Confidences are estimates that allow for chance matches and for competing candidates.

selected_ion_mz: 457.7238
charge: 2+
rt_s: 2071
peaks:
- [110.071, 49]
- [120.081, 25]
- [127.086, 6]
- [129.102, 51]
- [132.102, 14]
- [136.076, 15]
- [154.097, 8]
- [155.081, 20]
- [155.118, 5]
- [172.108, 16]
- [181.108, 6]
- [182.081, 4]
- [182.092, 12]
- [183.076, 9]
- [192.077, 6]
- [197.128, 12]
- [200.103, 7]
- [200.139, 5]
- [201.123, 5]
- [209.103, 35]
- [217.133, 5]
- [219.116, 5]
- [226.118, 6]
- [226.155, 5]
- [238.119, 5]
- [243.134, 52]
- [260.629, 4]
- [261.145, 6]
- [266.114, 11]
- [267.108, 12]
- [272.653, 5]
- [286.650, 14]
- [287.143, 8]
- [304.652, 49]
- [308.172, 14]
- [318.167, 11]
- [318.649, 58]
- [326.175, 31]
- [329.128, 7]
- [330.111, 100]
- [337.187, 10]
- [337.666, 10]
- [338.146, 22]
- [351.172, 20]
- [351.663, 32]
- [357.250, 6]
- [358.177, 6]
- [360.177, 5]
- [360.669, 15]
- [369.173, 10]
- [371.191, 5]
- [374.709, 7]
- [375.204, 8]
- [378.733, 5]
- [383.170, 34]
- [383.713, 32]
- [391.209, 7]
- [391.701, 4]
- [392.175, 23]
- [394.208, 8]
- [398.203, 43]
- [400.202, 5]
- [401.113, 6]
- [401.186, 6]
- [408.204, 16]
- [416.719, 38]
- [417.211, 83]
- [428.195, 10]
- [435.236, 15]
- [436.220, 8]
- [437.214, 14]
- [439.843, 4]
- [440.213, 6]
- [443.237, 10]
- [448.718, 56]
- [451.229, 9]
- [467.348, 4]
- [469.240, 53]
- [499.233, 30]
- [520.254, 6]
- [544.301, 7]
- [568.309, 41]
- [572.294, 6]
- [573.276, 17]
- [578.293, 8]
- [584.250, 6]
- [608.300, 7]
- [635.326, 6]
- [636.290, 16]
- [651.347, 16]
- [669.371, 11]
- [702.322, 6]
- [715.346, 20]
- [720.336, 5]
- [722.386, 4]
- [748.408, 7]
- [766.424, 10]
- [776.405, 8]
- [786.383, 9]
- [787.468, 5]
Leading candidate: QAM(ox)VAHEL
Reliability: 99%
Calculated mass: 913.4328 Da
Error: +0.3 ppm
Matched intensity: 52%
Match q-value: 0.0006
Species: Homo sapiens
Precursor neutral mass: 913.433 Da
Order taken from the database: none
Matched peaks:
| m/z | ion |
|---|---|
| 110.071 | immonium H |
| 132.102 | y1+ |
| 172.108 | a2+ |
| 181.108 | AH-CO internal |
| 182.092 | b2-H2O+ |
| 183.076 | b2-NH3+ |
| 200.103 | b2+ |
| 209.103 | AH internal |
| 226.118 | y4-H2O++ |
| 243.134 | y2-H2O+ |
| 261.145 | y2+ |
| 267.108 | HE internal |
| 308.172 | VAH internal |
| 318.649 | b6-H2O++ |
| 326.175 | y6-CH4SO++ |
| 329.128 | b3-H2O+ |
| 330.111 | b3-NH3+ |
| 338.146 | AHE internal |
| 358.177 | y6++ |
| 383.170 | b7-H2O++ |
| 392.175 | b7++ |
| 398.203 | y3+ |
| 428.195 | b4-H2O+ |
| 437.214 | VAHE internal |
| 448.718 | parent-H2O++ |
| 451.229 | y4-H2O+ |
| 469.240 | y4+ |
| 499.233 | b5-H2O+ |
| 568.309 | y5+ |
| 636.290 | b6-H2O+ |
| 651.347 | y6-CH4SO+ |
| 715.346 | y6+ |
| 722.386 | y7-CH4SO+ |
| 786.383 | y7+ |

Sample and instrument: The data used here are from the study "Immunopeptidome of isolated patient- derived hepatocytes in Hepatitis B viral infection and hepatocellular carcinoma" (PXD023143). Organism of origin: Homo sapiens. Sample details: extract: HLA-I bound peptides (immunoprecipitation). Prep note: protease digestion skipped. Precursors were fragmented using HCD; instrument: Orbitrap Fusion Lumos.